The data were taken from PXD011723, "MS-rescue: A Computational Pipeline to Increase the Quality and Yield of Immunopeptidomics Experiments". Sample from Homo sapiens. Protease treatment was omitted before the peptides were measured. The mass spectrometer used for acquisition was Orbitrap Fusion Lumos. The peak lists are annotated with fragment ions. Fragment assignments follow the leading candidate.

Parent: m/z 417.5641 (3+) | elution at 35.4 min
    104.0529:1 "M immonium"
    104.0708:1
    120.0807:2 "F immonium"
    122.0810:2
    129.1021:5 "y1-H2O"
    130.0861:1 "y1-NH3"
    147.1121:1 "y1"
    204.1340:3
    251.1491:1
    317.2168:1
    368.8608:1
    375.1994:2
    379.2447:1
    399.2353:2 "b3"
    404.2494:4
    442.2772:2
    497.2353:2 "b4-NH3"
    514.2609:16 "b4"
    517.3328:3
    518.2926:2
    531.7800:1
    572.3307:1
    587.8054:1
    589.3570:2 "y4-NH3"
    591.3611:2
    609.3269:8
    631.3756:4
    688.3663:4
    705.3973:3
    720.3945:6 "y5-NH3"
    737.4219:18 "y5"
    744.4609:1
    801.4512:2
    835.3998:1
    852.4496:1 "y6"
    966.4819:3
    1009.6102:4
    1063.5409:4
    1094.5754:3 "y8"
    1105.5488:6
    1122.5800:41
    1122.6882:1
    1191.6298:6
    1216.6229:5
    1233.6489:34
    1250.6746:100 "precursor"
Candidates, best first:
1. RLEDMFRRK	99%
Mass error: -0.7 ppm
Matched intensity: 51%
Bonds covered: 4 of 8
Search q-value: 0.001
Taxon: Homo sapiens
Observed mass: 1249.670 Da
Order taken from the database: L2-E3, M5-R8